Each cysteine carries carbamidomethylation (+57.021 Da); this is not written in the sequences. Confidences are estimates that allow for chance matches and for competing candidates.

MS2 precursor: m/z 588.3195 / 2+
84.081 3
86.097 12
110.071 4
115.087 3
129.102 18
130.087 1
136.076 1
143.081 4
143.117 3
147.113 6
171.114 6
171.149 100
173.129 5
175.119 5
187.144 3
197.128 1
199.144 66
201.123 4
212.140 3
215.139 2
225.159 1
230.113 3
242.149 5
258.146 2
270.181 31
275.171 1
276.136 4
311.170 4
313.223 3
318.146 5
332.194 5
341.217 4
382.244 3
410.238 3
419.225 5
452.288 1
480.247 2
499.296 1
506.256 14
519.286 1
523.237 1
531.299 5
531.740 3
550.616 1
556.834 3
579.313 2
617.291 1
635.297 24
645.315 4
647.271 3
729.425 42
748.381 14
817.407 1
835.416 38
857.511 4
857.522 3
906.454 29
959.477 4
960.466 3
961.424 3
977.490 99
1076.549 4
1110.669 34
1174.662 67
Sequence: VVAASIESSGQK (confidence 99%)
Formula: C49H86N14O19 | Theoretical neutral mass: 1174.6194 Da | Share of listed intensity explained: 71% | Bonds covered: 11 of 11 | Neutral mass: 1174.624 Da | Order not shown by the fragments: none
Matched peaks:
| m/z | ion |
|---|---|
| 84.081 | immonium K-NH3 |
| 86.097 | immonium L/I |
| 115.087 | int. AA-CO |
| 129.102 | y1-H2O |
| 130.087 | y1-NH3 |
| 143.081 | int. AA |
| 143.117 | int. VA-CO |
| 147.113 | y1 |
| 171.114 | int. VA |
| 171.149 | a2 |
| 173.129 | int. SI-CO |
| 199.144 | b2 |
| 201.123 | int. SI |
| 230.113 | int. AAS |
| 242.149 | int. VAA |
| 258.146 | y2-NH3 |
| 270.181 | b3 |
| 275.171 | y2 |
| 313.223 | a4 |
| 332.194 | y3 |
| 341.217 | b4 |
| 410.238 | b5-H2O |
| 419.225 | y4 |
| 480.247 | y10-H2O²⁺ |
| 506.256 | y5 |
| 579.313 | prec-H2O²⁺ |
| 617.291 | y6-H2O |
| 635.297 | y6 |
| 748.381 | y7 |
| 817.407 | y8-H2O |
| 835.416 | y8 |
| 906.454 | y9 |
| 959.477 | y10-H2O |
| 960.466 | y10-NH3 |
| 977.490 | y10 |
| 1076.549 | y11 |

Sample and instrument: Sample source (organism): Arabidopsis thaliana. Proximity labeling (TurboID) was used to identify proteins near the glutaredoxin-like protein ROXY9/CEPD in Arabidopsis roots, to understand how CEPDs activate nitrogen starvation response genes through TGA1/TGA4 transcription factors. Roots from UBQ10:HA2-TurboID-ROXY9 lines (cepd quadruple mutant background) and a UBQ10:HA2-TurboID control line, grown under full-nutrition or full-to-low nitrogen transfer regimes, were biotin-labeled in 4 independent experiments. The sample: strain: Col-0; material: root; treatment: biotin 150 µM, 1 h; extract: streptavidin pull-down of biotinylated proteins. Protease: trypsin. Acquisition instrument: Q Exactive HF. Peaks come from MaxQuant's processed lists, in which most multiply charged fragments are given as 1+.